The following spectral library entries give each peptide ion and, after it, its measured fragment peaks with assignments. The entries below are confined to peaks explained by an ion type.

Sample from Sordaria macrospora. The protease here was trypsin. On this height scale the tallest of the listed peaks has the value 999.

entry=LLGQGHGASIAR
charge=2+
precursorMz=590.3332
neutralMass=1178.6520
MZ & INTENSITY & assignment \\
86.10 & 665 & immonium L/I \\
110.07 & 687 & immonium H \\
175.12 & 341 & y1 \\
199.18 & 800 & a2 \\
227.17 & 373 & b2 \\
284.20 & 78 & b3 \\
356.20 & 118 & y7 2+ \\
384.71 & 109 & y8 2+ \\
440.23 & 76 & y9-NH3 2+ \\
477.25 & 829 & y10 2+ \\
517.31 & 139 & y5 \\
533.79 & 406 & y11 2+ \\
574.33 & 988 & y6 \\
581.33 & 92 & prec-H2O 2+ \\
581.82 & 70 & prec-NH3 2+ \\
711.39 & 459 & y7 \\
768.41 & 907 & y8 \\
953.49 & 999 & y10 \\
Posterior probability: 99%

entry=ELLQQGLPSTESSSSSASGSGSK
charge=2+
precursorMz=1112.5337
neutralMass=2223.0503
MZ & INTENSITY & assignment \\
215.14 & 31 & a2 \\
242.15 & 73 & int(LQ) \\
243.13 & 80 & b2 \\
257.12 & 44 & int(QQ) \\
338.21 & 45 & b3-H2O \\
356.22 & 36 & b3 \\
427.23 & 36 & int(LQQG) \\
435.22 & 40 & y5 \\
466.26 & 30 & b4-H2O \\
484.27 & 34 & b4 \\
522.25 & 55 & y6 \\
593.29 & 33 & y7 \\
594.32 & 34 & b5-H2O \\
612.33 & 29 & b5 \\
651.34 & 139 & b6-H2O \\
669.36 & 71 & b6 \\
764.43 & 34 & b7-H2O \\
767.35 & 42 & y9 \\
782.44 & 87 & b7 \\
854.38 & 46 & y10 \\
941.42 & 60 & y11 \\
1028.45 & 102 & y12 \\
1157.49 & 58 & y13 \\
1258.54 & 53 & y14 \\
1424.60 & 82 & y16-H2O \\
1442.62 & 999 & y16 \\
1612.72 & 81 & y18 \\
1740.78 & 32 & y19 \\
Posterior probability: 99%

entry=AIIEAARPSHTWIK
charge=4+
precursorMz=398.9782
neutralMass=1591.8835
MZ & INTENSITY & assignment \\
115.09 & 154 & int(AA-CO) \\
129.10 & 180 & y1-H2O \\
130.09 & 145 & y1-NH3 \\
143.08 & 110 & int(AA) \\
147.11 & 229 & y1 \\
157.13 & 999 & a2 \\
159.09 & 206 & immonium W \\
185.13 & 166 & b2 \\
199.18 & 222 & int(II-CO) \\
215.14 & 301 & int(IE-CO) \\
227.18 & 67 & int(II) \\
243.13 & 118 & int(IE) \\
260.20 & 159 & y2 \\
446.28 & 78 & y3 \\
868.47 & 75 & y7 \\
1166.64 & 669 & y10 \\
1277.67 & 204 & y11-H2O \\
1295.69 & 910 & y11 \\
Posterior probability: 99%

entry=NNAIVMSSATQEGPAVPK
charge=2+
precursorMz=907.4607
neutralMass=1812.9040
MZ & INTENSITY & assignment \\
129.10 & 49 & y1-H2O \\
147.11 & 40 & y1 \\
212.07 & 52 & b2-NH3 \\
226.15 & 84 & y2-H2O \\
229.09 & 515 & b2 \\
244.17 & 551 & y2 \\
272.13 & 42 & a3 \\
282.12 & 29 & b3-H2O \\
283.10 & 88 & b3-NH3 \\
299.17 & 34 & int(NAI) \\
300.13 & 999 & b3 \\
343.23 & 64 & y3 \\
385.22 & 52 & a4 \\
396.19 & 62 & b4-NH3 \\
413.21 & 307 & b4 \\
495.25 & 55 & b5-NH3 \\
511.32 & 92 & y5 \\
512.28 & 124 & b5 \\
568.34 & 157 & y6 \\
697.39 & 73 & y7 \\
926.50 & 116 & y9 \\
997.53 & 111 & y10 \\
1084.56 & 195 & y11 \\
1171.59 & 329 & y12 \\
1302.63 & 503 & y13 \\
1401.70 & 583 & y14 \\
1514.78 & 135 & y15 \\
Posterior probability: 99%

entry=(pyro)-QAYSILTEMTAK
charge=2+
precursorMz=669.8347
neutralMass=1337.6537
MZ & INTENSITY & assignment \\
102.06 & 32 & immonium E \\
129.10 & 162 & y1-H2O \\
136.08 & 581 & immonium Y \\
147.11 & 90 & y1 \\
218.15 & 62 & y2 \\
231.10 & 39 & int(TE) \\
318.14 & 41 & a3 \\
319.20 & 129 & y3 \\
346.14 & 115 & b3 \\
415.16 & 582 & b4-H2O \\
433.17 & 189 & b4 \\
450.24 & 154 & y4 \\
528.24 & 197 & b5-H2O \\
579.28 & 145 & y5 \\
680.33 & 438 & y6 \\
775.40 & 74 & y7-H2O \\
793.41 & 999 & y7 \\
906.49 & 86 & y8 \\
Posterior probability: 99%

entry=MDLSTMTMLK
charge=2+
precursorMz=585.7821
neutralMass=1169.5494
MZ & INTENSITY & assignment \\
84.08 & 73 & immonium K-NH3 \\
86.10 & 674 & immonium L/I \\
104.05 & 848 & immonium M \\
129.10 & 195 & y1-H2O \\
147.11 & 172 & y1 \\
173.13 & 57 & int(LS-CO) \\
201.12 & 175 & int(LS) \\
219.08 & 400 & a2 \\
229.12 & 74 & int(DL) \\
233.10 & 69 & int(TM) \\
247.07 & 999 & b2 \\
260.20 & 169 & y2 \\
334.14 & 46 & int(TMT) \\
360.16 & 161 & b3 \\
391.24 & 143 & y3 \\
421.17 & 76 & int(STMT) \\
492.29 & 217 & y4 \\
623.33 & 184 & y5 \\
724.37 & 388 & y6 \\
762.31 & 40 & b7-H2O \\
811.40 & 836 & y7 \\
924.49 & 543 & y8 \\
1021.51 & 63 & y9-H2O \\
1039.51 & 496 & y9 \\
Posterior probability: 99%